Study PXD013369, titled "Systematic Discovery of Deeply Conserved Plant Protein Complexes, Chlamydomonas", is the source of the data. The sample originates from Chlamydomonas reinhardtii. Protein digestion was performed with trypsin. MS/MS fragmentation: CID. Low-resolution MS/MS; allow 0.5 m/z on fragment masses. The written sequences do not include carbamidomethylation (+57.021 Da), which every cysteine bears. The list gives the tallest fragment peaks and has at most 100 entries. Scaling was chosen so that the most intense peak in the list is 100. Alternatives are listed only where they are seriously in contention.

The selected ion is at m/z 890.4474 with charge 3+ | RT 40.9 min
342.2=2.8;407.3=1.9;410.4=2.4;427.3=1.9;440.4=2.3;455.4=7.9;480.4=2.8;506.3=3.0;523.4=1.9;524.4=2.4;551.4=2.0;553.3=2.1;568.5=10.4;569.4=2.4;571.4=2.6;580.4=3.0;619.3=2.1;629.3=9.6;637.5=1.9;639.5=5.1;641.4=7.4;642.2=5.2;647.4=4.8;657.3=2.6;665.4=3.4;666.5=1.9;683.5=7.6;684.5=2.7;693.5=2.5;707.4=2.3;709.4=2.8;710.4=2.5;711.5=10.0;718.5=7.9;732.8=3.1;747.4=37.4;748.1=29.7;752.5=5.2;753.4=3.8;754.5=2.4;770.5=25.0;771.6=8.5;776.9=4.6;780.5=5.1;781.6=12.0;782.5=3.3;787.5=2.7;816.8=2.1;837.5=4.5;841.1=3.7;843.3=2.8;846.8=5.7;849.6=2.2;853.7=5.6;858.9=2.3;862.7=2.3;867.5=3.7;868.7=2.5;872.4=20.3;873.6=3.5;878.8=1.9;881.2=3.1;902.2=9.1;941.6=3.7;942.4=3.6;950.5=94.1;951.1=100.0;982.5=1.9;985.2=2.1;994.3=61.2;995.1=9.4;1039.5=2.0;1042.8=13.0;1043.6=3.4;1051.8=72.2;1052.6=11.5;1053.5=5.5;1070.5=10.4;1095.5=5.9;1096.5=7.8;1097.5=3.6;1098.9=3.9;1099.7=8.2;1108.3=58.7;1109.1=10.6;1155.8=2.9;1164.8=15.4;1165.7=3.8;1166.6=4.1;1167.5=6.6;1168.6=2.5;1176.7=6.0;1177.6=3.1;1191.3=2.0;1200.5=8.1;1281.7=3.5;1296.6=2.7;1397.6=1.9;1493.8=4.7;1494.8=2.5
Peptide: AAQALLDSPPPDPDAGNREDLTHLR [99%]
Modifications: none
Formula: C113H181N35O40
Calculated monoisotopic mass: 2668.3205 Da
Matched intensity: 53%
Backbone bonds with an ion: 11 of 24
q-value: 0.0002
Fragment ions:
950.5 → y17(2+)
1051.8 → y19(2+)
994.3 → y18(2+)
1108.3 → y20(2+)
747.4 → y13(2+)
770.5 → b8
1164.8 → y21(2+)
1042.8 → y19-18(2+)
568.5 → b6
902.2 → y16(2+)
771.6 → b8 isotope
1200.5 → y22(2+)
455.4 → b5
683.5 → b7
1176.7 → b12
853.7 → y15(2+)
752.5 → b8-18
639.5 → y5
1493.8 → y13
867.5 → b9
1281.7 → y11
665.4 → b7-18
1177.6 → b12 isotope
342.2 → b4
684.5 → b7 isotope
868.7 → b9 isotope
1494.8 → y13 isotope
569.4 → b6 isotope
551.4 → b6-17
666.5 → b7-18 isotope